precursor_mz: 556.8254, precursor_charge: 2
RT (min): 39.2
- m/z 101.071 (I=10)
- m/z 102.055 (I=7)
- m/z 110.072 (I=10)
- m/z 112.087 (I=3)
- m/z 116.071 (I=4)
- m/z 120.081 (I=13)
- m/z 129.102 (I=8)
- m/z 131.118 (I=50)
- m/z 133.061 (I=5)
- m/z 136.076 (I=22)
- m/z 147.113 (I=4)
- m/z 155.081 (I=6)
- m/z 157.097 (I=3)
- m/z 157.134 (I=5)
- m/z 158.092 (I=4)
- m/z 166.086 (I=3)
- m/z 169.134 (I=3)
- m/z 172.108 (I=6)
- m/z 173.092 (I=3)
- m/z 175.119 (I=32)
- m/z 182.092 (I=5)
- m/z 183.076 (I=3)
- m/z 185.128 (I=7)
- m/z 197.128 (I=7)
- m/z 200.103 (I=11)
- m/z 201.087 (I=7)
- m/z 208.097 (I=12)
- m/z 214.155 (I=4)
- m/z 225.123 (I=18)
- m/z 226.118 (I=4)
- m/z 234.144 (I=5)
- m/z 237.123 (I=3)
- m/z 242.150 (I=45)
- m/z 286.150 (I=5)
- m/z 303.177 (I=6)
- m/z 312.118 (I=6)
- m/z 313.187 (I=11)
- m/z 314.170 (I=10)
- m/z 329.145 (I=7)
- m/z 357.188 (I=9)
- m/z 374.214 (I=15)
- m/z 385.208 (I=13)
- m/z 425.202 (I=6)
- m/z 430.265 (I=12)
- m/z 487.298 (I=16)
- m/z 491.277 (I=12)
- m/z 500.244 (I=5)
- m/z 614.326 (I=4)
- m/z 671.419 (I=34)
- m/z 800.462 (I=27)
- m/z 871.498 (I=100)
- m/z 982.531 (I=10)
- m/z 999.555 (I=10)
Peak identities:
  175.119 y1
  303.177 y2
  374.214 y3
  487.298 y4
  671.419 y6
  800.462 y7
  871.498 y8
  999.555 y9
  242.150 b2
  313.187 b3
  158.092 y1-NH3
  286.150 y2-NH3
  357.188 y3-NH3
  982.531 y9-NH3
  491.277 y9-H2O++
  225.123 b2-NH3
  425.202 b4-NH3
  214.155 a2
  157.134 int. LA-CO
  172.108 int. QA-CO
  173.092 int. AE-CO
  183.076 int. AE-H2O
  185.128 int. LA
  200.103 int. QA
  201.087 int. AE
  314.170 int. AEL
  329.145 int. QAE
  385.208 int. AELA
  101.071 imm(Q)
  102.055 imm(E)
  112.087 imm(R-NH3)
Top hit: IQAELAIAQR (99%)
Modifications: none | Monoisotopic mass: 1111.6350 Da | Precursor error: +1.2 ppm | Explained intensity: 70% | Residues the ladder does not order: L5-A6

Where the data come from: Material from Synechococcus elongatus PCC 7942 = FACHB-805 was analysed. Proteins were proteolysed with trypsin. MS used: Q Exactive.